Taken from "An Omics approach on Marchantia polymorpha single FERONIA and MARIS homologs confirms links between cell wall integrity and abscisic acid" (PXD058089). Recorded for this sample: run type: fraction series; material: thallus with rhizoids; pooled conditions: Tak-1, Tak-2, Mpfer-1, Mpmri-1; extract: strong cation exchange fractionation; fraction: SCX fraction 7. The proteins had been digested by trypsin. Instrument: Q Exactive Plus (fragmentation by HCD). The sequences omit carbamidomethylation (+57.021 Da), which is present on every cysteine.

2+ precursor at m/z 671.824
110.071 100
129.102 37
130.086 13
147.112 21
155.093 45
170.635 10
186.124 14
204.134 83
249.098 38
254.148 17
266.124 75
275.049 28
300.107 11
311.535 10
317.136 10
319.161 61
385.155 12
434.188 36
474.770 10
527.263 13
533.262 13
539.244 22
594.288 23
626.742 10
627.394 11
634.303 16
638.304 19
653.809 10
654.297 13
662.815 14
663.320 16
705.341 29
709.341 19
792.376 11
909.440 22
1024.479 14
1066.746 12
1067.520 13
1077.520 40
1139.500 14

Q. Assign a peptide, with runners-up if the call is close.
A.
#1 HQCIVATVDN(deam)GK (prob. 99%)

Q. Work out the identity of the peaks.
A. 110.071: Imm-H, 129.102: y1-H2O, 130.086: y1-NH3, 147.112: y1, 186.124: y2-H2O, 204.134: y2, 249.098: b2-NH3, 266.124: b2, 319.161: y3, 434.188: y4, 533.262: y5, 539.244: b4, 594.288: y11-H2O++, 634.303: y6, 638.304: b5, 662.815: p-H2O++, 663.320: p-NH3++, 705.341: y7, 709.341: b6, 792.376: b7-H2O, 1024.479: b9, 1077.520: y10, 1139.500: b10

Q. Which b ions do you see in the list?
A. b2, b4, b5, b6, b9 and b10.